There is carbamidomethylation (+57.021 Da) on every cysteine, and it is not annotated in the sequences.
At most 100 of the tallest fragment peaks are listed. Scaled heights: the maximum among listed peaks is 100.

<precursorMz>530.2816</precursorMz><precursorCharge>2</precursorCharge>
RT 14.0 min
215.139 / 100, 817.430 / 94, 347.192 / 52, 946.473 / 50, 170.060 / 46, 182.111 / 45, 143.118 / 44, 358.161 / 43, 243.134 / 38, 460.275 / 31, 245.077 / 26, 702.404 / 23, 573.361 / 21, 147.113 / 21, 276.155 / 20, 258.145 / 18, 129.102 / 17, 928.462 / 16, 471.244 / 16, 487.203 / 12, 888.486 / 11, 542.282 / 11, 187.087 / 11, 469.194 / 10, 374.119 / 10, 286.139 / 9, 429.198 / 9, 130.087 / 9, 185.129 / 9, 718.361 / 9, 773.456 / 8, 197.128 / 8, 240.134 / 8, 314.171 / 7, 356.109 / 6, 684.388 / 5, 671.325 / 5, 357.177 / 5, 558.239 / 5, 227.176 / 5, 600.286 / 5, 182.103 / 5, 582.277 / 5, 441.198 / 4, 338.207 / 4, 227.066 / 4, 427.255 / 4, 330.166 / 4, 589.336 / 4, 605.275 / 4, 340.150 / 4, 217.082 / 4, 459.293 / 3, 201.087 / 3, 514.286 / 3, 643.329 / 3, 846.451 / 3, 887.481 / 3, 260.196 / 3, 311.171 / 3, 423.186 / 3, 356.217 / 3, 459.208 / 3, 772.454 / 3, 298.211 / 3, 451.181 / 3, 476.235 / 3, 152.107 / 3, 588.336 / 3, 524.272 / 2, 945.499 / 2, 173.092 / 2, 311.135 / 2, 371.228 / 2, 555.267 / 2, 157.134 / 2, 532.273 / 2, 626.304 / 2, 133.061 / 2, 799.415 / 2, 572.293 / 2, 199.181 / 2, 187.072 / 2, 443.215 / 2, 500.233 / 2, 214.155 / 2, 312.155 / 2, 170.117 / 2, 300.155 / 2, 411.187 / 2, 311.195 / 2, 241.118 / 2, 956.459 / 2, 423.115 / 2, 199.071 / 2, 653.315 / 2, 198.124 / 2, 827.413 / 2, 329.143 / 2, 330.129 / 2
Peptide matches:
* LEDELLAEK - 99%
Modified residues: none; Elemental formula: C46H78N10O18; Monoisotopic mass: 1058.5496 Da; Error: -0.9 ppm; Share of listed intensity explained: 68%; Bonds covered: 8 of 8; Residues the ladder does not order: none
Peak annotations: y1-H2O (129.102), y1-NH3 (130.087), y1 (147.113), int LA-CO (157.134), int AE-CO (173.092), int LA (185.129), int LL-CO (199.181), int AE (201.087), a2 (215.139), int ED-CO (217.082), int ED-H2O (227.066), int LL (227.176), b2 (243.134), int ED (245.077), y2-H2O (258.145), y2 (276.155), int LLA (298.211), int LAE (314.171), a3 (330.166), int ELL-H2O (338.207), b3-H2O (340.150), y3 (347.192), int EDE-H2O (356.109), int ELL (356.217), b3 (358.161), int EDE (374.119), int ELLA (427.255), a4 (459.208), y4 (460.275), b4-H2O (469.194), int DELL (471.244), b4 (487.203), a5 (572.293), y5 (573.361), b5-H2O (582.277), b5 (600.286), y6-H2O (684.388), y6 (702.404), y7-H2O (799.415), y7 (817.430), y8-H2O (928.462), y8 (946.473)

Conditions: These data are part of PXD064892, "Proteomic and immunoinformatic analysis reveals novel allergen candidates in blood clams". The peptides come from proteins digested with trypsin. Acquisition instrument: Orbitrap Exploris 240.